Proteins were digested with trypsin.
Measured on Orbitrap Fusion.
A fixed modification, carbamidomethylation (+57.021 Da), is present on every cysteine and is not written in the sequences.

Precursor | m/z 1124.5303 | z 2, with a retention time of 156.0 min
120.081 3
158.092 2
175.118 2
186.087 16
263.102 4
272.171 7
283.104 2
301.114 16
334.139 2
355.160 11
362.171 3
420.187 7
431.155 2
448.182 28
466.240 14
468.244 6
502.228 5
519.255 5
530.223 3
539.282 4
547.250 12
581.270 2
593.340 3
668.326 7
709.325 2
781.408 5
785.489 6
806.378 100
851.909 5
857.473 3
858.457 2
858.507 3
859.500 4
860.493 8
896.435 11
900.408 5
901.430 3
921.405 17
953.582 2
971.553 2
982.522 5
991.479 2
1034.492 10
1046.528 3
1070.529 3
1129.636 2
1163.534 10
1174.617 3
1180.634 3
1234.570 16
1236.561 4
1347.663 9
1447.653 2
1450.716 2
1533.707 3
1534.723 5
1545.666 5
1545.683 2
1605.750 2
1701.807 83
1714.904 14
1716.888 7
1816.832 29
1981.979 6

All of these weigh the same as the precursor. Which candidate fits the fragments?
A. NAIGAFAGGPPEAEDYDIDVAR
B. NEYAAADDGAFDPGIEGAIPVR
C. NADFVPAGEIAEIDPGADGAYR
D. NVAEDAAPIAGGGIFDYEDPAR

C, which is NADFVPAGEIAEIDPGADGAYR. b and y ions with a match: 2 for A, 1 for B, 16 for C and 1 for D.

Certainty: firm, 99%
Matched peaks:
- immonium F, 120.081
- a2, 158.092
- y1, 175.118
- b2, 186.087
- internal DF, 263.102
- b3-H2O, 283.104
- b3, 301.114
- internal ADF, 334.139
- internal PAGE, 355.160
- internal DFV, 362.171
- a4, 420.187
- b4-NH3, 431.155
- b4, 448.182
- y4, 466.240
- internal PAGEI, 468.244
- a5, 519.255
- b5-NH3, 530.223
- internal PAGEIA, 539.282
- b5, 547.250
- y5, 581.270
- y7, 709.325
- y8, 806.378
- y9, 921.405
- y10, 1034.492
- y11, 1163.534
- y12, 1234.570
- y13, 1347.663
- y15, 1533.707
- y15 iso1, 1534.723
- y17, 1701.807